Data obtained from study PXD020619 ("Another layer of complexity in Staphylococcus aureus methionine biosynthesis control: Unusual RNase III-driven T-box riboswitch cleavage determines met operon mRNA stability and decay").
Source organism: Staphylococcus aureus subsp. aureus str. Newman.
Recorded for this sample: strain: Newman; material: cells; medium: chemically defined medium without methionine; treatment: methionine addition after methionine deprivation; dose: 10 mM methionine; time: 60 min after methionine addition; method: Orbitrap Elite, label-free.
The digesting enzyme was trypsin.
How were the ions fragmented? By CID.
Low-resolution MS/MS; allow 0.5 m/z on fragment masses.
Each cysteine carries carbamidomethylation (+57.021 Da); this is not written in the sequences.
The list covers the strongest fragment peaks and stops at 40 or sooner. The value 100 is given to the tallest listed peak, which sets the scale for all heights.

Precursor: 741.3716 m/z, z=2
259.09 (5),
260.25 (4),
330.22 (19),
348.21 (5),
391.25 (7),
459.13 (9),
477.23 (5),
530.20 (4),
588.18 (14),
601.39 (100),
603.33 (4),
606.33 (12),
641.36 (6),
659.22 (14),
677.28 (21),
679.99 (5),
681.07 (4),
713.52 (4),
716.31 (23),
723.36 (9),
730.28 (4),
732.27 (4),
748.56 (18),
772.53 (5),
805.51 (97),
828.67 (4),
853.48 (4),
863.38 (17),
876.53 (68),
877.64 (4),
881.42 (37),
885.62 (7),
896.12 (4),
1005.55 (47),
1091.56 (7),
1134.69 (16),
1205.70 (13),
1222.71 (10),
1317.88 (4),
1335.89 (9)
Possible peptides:
#1 EFAEEAGFPLMIK - near certain
Theoretical neutral mass: 1480.7272 Da
Mass error: +1.0 ppm
Matched intensity: 89%
Source protein: Pyruvate carboxylase (pycA, A0A0H3JRU9)
Protein positions: 149-161
Taxon: Staphylococcus aureus
Assignments: b2-H2O (259.09), y2 (260.25), b3-H2O (330.22), b3 (348.21), y3 (391.25), b4-H2O (459.13), b4 (477.23), b5-H2O (588.18), y5 (601.39), y11++ (603.33), b5 (606.33), b6-H2O (659.22), b6 (677.28), b7-H2O (716.31), y6 (748.56), y7 (805.51), a8 (853.48), b8-H2O (863.38), y8 (876.53), y8 13C (877.64), b8 (881.42), y9 (1005.55), b10 (1091.56), y10 (1134.69), y11 (1205.70), b11 (1222.71)